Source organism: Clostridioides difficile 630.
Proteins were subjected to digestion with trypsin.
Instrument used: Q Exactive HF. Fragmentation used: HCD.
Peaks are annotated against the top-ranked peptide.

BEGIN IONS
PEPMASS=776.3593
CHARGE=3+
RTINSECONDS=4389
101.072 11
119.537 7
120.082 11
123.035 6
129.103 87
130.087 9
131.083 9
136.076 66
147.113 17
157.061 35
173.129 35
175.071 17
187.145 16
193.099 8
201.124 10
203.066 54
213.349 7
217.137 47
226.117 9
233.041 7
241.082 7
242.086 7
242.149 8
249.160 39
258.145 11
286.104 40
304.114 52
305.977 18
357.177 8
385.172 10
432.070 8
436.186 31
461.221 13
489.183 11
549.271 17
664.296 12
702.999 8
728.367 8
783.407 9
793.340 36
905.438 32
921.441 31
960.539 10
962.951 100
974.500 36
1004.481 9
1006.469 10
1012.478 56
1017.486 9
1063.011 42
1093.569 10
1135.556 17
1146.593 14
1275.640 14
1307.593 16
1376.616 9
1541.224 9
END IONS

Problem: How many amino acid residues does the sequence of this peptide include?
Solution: It contains 19 residues.

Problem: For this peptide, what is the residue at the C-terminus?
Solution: Lysine, written K.

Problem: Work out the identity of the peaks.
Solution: {"147.113": "y1 +K", "436.186": "y3 +C(+57.02)E", "549.271": "y4 +I", "664.296": "y5 +D", "793.340": "y6 +E", "921.441": "y7 +K", "461.221": "y7^2", "783.407": "y12^2", "905.438": "y14^2 +DE", "962.951": "y15^2 +D", "1012.478": "y16^2 +V", "1063.011": "y17^2 +T", "203.066": "b2 +SD", "304.114": "b3 +T", "129.103": "y1-H2O", "130.087": "y1-NH3", "258.145": "y2-H2O", "286.104": "b3-H2O", "385.172": "b4-H2O", "175.071": "a2", "173.129": "TV-CO internal", "201.124": "TV internal", "120.082": "imm. F"}

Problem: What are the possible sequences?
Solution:
  SDTVDDEFRELVKEDIC(+57.02)EK	99%

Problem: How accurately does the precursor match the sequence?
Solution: By calculation the m/z is 776.3618, which means an error of -3.2 ppm.

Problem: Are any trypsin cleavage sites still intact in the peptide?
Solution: Yes, 2; the enzyme did not cut after R9 and K13.

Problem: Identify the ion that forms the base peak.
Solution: At m/z 962.951: y15^2, corresponding to the last 15 residues (DDEFRELVKEDICEK), charge 2+.

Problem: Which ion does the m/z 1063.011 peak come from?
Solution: The peak at m/z 1063.011 comes from y17^2, that is, the last 17 residues (TVDDEFRELVKEDICEK), charge 2+.